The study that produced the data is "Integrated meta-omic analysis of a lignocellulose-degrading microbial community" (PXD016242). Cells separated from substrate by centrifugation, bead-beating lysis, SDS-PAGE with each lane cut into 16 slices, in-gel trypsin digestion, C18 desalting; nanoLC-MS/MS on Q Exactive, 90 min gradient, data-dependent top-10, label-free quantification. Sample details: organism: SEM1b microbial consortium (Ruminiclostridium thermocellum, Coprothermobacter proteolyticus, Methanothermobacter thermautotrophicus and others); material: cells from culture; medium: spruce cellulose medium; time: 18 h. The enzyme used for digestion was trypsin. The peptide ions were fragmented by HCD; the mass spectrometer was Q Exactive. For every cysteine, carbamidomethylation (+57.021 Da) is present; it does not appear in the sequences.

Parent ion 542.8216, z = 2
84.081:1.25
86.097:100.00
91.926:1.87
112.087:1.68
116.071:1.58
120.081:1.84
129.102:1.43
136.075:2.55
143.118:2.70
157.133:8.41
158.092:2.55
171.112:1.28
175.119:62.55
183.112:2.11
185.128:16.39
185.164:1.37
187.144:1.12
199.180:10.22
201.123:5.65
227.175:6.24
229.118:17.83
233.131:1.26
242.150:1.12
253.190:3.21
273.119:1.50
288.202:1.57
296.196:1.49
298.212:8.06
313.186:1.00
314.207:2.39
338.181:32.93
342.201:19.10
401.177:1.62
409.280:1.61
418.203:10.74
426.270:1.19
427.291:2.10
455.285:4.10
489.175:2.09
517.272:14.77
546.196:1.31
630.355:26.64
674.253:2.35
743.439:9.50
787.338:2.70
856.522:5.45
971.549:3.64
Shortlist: no peptide assigned